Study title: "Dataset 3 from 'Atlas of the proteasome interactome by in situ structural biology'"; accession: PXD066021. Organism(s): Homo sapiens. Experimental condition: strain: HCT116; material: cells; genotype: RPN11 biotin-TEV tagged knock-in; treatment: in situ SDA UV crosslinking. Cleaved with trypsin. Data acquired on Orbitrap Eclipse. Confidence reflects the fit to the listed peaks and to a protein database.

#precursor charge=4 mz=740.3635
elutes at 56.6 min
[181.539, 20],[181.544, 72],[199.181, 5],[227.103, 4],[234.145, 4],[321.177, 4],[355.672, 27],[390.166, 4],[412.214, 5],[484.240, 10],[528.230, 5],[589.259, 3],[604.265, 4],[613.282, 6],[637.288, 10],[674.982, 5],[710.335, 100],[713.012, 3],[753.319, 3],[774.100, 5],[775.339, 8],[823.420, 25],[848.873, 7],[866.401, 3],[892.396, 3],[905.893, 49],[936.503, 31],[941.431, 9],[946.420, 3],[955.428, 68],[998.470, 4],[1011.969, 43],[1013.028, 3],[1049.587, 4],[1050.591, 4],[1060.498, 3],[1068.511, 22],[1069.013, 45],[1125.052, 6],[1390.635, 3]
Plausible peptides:
#1 N[-17.0265]GPDTERLPTSHTC[+57.0215]FNVLLLPEYSSK (65%)
Explained peaks: PE internal at 227.103 | y2 at 234.145 | y3 at 321.177 | y6 2+ at 355.672 | PEY internal at 390.166 | y7 2+ at 412.214 | y4 at 484.240 | b16 3+ at 604.265 | y5 at 613.282 | b17 3+ at 637.288 | b18 3+ at 674.982 | y6 at 710.335 | b7 at 753.319 | b14 2+ at 775.339 | y7 at 823.420 | b15 2+ at 848.873 | b8 at 866.401 | b16 2+ at 905.893 | y8 at 936.503 | b9-NH3 at 946.420 | b17 2+ at 955.428 | b18 2+ at 1011.969 | y9 at 1049.587 | y9 13C at 1050.591 | b19 2+ at 1068.511 | b19 2+ 13C at 1069.013 | b20 2+ at 1125.052